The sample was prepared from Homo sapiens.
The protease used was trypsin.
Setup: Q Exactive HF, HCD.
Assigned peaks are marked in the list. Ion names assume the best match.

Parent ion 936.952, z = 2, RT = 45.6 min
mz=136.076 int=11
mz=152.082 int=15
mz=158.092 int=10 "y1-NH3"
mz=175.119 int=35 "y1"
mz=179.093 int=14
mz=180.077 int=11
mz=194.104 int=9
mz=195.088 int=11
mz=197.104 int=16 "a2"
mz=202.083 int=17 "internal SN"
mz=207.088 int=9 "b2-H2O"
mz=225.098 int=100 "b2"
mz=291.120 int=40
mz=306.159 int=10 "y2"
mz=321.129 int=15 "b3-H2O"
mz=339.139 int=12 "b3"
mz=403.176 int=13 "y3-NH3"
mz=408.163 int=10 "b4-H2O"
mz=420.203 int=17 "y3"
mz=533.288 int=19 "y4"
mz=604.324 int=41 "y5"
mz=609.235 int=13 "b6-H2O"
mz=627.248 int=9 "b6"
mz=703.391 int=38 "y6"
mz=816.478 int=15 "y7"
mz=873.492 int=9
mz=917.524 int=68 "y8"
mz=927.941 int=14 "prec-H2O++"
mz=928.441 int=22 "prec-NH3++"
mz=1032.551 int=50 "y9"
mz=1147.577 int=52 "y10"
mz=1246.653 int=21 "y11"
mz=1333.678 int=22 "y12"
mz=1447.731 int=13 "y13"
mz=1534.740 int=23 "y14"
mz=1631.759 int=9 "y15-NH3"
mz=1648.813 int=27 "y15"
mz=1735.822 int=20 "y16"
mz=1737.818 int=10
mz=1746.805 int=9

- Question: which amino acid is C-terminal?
  Arginine, i.e. R.

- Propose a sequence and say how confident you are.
  HSNSNSVDDTIVALNMR
ID confidence: very strong

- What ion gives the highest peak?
  The identity of the m/z 225.098 peak is b2: the first 2 residues (HS), charge 1+.

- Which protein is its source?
  Nuclear pore complex protein Nup98-Nup96 (NUP98, P52948), residues 678 to 694.

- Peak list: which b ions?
  b2, b3 and b6.

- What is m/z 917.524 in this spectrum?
  The peak at m/z 917.524 belongs to y8, i.e. the last 8 residues (TIVALNMR), charge 1+.